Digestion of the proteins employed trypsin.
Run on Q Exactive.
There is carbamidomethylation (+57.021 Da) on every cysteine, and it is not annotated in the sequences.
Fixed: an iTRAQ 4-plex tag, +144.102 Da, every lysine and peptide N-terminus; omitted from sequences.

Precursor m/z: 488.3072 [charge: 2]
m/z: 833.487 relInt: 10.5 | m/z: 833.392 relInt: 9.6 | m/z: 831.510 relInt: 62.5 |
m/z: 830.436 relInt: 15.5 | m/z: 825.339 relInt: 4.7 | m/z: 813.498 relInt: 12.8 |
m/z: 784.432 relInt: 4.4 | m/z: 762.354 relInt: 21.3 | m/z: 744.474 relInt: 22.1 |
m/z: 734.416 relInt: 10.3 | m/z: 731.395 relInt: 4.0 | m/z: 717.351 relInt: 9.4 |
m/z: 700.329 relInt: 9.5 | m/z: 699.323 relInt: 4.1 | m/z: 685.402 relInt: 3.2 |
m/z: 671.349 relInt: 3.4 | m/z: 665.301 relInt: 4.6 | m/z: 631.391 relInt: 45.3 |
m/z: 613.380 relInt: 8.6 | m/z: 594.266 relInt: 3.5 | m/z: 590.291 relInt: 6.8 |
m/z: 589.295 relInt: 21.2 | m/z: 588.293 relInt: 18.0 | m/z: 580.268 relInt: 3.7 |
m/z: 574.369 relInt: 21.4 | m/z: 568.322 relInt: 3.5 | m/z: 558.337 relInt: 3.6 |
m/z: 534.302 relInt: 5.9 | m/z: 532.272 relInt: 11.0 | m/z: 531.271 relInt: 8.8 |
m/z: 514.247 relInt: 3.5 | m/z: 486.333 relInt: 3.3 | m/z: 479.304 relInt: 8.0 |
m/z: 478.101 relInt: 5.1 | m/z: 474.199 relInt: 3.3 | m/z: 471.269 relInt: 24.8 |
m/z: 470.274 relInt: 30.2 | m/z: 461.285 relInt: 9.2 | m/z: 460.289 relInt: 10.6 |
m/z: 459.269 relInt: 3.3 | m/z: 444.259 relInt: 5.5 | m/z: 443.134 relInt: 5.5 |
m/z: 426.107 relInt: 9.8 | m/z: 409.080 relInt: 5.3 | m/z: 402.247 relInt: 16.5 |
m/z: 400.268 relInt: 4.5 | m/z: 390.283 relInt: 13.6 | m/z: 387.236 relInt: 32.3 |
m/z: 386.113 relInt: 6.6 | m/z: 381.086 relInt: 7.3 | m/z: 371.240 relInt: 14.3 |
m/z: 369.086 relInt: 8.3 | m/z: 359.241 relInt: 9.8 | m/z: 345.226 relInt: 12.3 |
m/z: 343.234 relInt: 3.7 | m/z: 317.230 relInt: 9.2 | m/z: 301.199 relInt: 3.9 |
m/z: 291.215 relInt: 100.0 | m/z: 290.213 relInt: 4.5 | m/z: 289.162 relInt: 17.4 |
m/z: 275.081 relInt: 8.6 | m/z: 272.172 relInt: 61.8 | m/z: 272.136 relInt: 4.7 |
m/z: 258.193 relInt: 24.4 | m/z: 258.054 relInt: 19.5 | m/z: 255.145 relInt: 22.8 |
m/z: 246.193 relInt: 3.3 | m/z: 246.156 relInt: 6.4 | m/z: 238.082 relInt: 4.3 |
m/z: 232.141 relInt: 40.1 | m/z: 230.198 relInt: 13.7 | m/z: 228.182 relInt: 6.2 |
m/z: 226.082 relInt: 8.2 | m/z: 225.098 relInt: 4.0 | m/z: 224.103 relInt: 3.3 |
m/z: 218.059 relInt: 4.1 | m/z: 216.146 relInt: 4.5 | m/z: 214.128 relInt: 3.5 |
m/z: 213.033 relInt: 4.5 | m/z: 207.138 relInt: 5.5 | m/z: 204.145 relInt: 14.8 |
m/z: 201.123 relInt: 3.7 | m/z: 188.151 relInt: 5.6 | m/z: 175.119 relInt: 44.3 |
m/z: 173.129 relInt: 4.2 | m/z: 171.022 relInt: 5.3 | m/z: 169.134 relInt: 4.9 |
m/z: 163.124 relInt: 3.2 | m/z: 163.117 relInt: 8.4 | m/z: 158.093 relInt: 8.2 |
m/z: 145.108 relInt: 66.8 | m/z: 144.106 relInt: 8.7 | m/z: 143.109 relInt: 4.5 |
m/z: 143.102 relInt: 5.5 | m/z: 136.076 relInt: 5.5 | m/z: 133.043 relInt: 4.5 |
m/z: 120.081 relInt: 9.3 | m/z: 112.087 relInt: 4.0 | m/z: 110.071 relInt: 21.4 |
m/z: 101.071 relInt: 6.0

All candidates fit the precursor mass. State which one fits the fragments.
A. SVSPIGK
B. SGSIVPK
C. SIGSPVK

Candidate C, SIGSPVK.

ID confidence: highly likely
Matched peaks: 291.22 [y1], 390.28 [y2], 574.37 [y4], 631.39 [y5], 744.47 [y6], 232.14 [b1], 345.23 [b2], 402.25 [b3], 685.40 [b6], 613.38 [y5-18], 471.27 [b4-18], 568.32 [b5-18], 204.15 [a1], 317.23 [a2], 479.30 [parent-18^2+], 145.11 [intact tag]